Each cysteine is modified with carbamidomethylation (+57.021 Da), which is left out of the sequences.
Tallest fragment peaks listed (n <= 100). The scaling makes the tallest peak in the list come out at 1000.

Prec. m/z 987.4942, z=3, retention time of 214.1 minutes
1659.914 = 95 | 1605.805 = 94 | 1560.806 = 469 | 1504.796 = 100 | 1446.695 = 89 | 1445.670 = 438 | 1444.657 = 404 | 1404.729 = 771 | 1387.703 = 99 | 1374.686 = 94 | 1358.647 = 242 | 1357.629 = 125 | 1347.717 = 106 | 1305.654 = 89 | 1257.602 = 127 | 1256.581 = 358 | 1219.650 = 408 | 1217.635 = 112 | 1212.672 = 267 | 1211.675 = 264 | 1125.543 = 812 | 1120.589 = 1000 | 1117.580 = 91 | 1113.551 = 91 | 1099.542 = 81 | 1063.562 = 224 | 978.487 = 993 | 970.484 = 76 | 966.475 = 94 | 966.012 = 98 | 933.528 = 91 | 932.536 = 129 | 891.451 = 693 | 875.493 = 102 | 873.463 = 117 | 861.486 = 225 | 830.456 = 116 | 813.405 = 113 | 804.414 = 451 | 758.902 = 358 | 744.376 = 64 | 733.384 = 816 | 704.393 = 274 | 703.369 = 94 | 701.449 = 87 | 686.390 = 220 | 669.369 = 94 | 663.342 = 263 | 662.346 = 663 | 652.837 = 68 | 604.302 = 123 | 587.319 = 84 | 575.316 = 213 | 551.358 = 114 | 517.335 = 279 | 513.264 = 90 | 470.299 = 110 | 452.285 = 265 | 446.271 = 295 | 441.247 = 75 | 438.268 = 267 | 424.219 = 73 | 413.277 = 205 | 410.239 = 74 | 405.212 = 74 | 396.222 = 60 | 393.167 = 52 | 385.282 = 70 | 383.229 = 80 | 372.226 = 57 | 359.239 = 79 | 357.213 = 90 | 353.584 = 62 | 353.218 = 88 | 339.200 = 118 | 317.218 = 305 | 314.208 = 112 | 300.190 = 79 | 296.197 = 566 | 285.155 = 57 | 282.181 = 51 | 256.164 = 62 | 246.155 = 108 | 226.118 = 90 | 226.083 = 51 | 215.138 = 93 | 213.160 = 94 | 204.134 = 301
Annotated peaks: 246.155: y2+ +AR, 359.239: y3+ +L, 446.271: y4+ +S, 575.316: y5+ +E, 662.346: y6+ +S, 733.384: y7+ +A, 804.414: y8+ +A, 891.451: y9+ +S, 978.487: y10+ +S, 1125.543: y11+ +F, 1256.581: y12+ +M, 1357.629: y13+ +T, 1444.657: y14+ +S, 1374.686: y27++, 213.160: b2+ +LV, 300.190: b3+ +S, 704.393: b7+, 1117.580: b11+, 282.181: b3-H2O+, 383.229: b4-H2O+, 587.319: b6-H2O+, 686.390: b7-H2O+, 405.212: internal TFGV, 1445.670: y14+ isotope
Ranking:
* LVSTFGVGLENVSNVSTMFSSAASESLAR | 99%
Elemental formula: C127H206N34O45S
Theoretical neutral mass: 2959.4597 Da
Mass error: +0.4 ppm
Backbone bonds with an ion: 17 of 28
Protein's organism: Homo sapiens
Measured neutral mass: 2959.461 Da
Order not fixed by the main ion series: L1-V2, T4-V7, G8-N11, V12-V15, A28-R29

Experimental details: This one is from Homo sapiens. Conditions of this sample: strain: LoVo. Proteins were subjected to digestion with trypsin. Ion dissociation was performed by HCD.